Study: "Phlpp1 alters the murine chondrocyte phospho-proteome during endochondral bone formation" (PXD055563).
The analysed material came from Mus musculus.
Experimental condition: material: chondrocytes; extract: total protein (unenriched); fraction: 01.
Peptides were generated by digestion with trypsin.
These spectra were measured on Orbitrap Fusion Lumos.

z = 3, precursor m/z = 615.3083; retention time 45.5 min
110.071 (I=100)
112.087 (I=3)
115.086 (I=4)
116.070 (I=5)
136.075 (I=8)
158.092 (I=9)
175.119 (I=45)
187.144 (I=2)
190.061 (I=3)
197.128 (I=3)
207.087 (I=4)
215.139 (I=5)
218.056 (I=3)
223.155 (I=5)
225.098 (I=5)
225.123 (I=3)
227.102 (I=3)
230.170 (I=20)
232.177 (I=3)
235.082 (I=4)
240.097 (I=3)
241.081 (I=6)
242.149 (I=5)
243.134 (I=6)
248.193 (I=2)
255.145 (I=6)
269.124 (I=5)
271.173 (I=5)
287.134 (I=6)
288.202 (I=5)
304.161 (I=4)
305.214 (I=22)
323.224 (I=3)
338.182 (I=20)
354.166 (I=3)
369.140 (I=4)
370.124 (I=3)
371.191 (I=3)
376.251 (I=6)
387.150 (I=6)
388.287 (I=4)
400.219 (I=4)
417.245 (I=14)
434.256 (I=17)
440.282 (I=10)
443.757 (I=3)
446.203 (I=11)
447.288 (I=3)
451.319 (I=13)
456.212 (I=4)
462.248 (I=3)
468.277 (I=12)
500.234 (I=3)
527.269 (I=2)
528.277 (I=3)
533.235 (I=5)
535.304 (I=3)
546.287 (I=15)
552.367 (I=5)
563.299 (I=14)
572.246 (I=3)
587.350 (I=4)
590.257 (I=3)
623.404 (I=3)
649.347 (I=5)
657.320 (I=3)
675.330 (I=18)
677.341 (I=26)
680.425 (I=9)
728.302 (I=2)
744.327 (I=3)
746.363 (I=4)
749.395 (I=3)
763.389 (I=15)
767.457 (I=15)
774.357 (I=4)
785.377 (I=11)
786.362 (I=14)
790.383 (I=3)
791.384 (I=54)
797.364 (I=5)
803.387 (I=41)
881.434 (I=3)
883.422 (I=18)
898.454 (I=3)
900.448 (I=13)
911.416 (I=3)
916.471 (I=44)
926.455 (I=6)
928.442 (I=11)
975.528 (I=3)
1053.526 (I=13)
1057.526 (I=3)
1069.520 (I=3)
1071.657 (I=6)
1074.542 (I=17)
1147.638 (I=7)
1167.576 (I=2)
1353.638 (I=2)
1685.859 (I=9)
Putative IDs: {"(+304.21)-EENNHLQEELER": "firm"}
Mods: a TMTpro tag on the N-terminus | Share of listed intensity explained: 63% | Bonds covered: 11 of 11 | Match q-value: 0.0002 | Protein: Thyroid hormone receptor interactor 11 (Trip11, B2RY51) | Residues: 857-868 | Observed mass: 1842.903 Da | Order not shown by the fragments: none
Peak identities: [(110.071, "imm(H)"), (112.087, "imm(R-NH3)"), (158.092, "y1-NH3"), (175.119, "y1"), (215.139, "internal-EL-CO"), (225.123, "internal-EL-H2O"), (242.149, "internal-LQ"), (243.134, "internal-EL"), (287.134, "y2-NH3"), (304.161, "y2"), (305.214, "whole tag"), (369.140, "internal-QEE-H2O"), (371.191, "internal-LQE"), (387.150, "internal-QEE"), (400.219, "y3-NH3"), (417.245, "y3"), (434.256, "b1"), (456.212, "b5-NH3^2+"), (500.234, "internal-LQEE"), (527.269, "y8^2+"), (528.277, "y4-H2O"), (535.304, "a2"), (546.287, "y4"), (563.299, "b2"), (649.347, "a3"), (657.320, "y5-H2O"), (675.330, "y5"), (677.341, "b3"), (763.389, "a4"), (774.357, "b4-NH3"), (785.377, "y6-H2O"), (786.362, "y6-NH3"), (791.384, "b4"), (803.387, "y6"), (898.454, "y7-H2O"), (900.448, "a5"), (911.416, "b5-NH3"), (916.471, "y7"), (928.442, "b5"), (1053.526, "y8"), (1167.576, "y9")]